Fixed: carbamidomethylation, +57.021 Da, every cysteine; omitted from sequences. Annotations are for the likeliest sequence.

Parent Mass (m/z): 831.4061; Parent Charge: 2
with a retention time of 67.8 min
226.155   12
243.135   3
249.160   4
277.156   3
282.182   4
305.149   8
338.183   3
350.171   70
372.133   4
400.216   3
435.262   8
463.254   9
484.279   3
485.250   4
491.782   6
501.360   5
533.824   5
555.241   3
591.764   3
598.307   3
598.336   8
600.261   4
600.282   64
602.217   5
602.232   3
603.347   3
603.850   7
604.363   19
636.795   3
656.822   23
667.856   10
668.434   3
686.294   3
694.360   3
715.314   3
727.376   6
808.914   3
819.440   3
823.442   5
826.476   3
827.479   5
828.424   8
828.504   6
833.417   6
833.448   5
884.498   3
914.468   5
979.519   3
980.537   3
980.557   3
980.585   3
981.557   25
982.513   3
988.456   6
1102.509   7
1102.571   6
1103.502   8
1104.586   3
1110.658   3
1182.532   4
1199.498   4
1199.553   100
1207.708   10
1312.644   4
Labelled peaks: y9 1199.55, y9++ 600.28, b4 463.25, a4 435.26, y6 828.42, y4 598.34, y8 1102.51, y7 988.46, y5 727.38, internal PNC 372.13, y9-NH3 1182.53, y3 485.25, y9-NH3++ 591.76, y2 338.18
Sequence: SIYVPNCTELFYR
Posterior probability: 0.99
Calculated monoisotopic mass: 1660.7919 Da | Precursor error: +3.4 ppm | Matched intensity: 41% | From protein: Uncharacterized protein (EDS130_LOCUS17393, A0A814P0D5) | Location: 28-40

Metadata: In terms of species, the sample is from Adineta vaga. Sample conditions: material: whole animal soluble protein extract. The proteins had been digested by trypsin. Spectrometer: timsTOF Pro.